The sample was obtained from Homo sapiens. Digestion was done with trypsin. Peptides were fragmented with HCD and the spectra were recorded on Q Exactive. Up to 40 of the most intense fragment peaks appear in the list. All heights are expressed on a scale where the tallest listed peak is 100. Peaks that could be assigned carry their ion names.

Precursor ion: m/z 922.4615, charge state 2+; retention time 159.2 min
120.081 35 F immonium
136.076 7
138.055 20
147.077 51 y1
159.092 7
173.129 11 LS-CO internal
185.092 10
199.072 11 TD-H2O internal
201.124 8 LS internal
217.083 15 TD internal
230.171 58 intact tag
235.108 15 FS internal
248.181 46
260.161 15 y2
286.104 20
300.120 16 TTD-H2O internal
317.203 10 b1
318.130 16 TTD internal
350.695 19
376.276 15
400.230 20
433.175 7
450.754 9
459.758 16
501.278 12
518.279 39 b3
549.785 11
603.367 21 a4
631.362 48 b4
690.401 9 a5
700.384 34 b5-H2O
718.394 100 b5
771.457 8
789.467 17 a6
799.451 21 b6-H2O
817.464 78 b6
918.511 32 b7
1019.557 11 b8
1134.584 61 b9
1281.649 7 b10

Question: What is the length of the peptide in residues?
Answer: The peptide is 15 residues long.

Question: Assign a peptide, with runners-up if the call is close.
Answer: [TMT6plex]-SSNLSVTTDFSESLQ - 99%

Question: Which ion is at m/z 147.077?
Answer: Peak at m/z 147.077, assigned y1: the last residue (Q), charge 1+.

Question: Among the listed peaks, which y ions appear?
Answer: y1 and y2.